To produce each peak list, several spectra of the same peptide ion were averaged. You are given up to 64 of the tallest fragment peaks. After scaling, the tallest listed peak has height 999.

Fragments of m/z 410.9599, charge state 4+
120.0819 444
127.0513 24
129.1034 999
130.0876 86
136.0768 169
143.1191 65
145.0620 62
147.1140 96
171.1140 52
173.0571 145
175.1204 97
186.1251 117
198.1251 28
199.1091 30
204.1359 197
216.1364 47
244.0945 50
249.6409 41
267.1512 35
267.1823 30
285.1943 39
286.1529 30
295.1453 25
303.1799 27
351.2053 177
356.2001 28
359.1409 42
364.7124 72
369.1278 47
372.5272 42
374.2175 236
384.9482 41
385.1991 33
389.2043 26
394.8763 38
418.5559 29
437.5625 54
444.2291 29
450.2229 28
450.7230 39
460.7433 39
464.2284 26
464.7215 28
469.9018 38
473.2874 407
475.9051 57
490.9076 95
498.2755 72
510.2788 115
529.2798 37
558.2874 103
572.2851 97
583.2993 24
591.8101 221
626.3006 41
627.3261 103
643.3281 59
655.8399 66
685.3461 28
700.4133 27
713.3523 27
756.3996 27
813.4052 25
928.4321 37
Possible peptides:
- SKDGAYVREHFFGK [confident, 99%]
PTMs: none
Formula: C75H109N21O21
Intensity explained: 61%
Protein match: Pyruvate dehydrogenase E1 component (aceE, P0AFG8)
Location: 328-341
Protein's organism: Escherichia coli
Peaks accounted for:
m/z 120.08: imm. F
m/z 129.10: y1-H2O
m/z 130.09: y1-NH3
m/z 136.08: imm. Y
m/z 147.11: y1
m/z 186.13: y2-H2O
m/z 198.13: b2-H2O
m/z 199.11: b2-NH3
m/z 204.14: y2
m/z 216.14: b2
m/z 244.09: DGA internal
m/z 249.64: y4^2
m/z 351.21: y3
m/z 389.20: y13^4
m/z 394.88: y9^3
m/z 418.56: y10^3
m/z 437.56: y11^3
m/z 460.74: y7^2
m/z 475.91: y12^3
m/z 498.28: y4
m/z 510.28: y8^2
m/z 572.29: b10^2
m/z 583.30: y9-NH3^2
m/z 591.81: y9^2
m/z 627.33: y10^2
m/z 655.84: y11^2
m/z 713.35: y12^2

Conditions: Species sampled: Escherichia coli. Fragmented by HCD.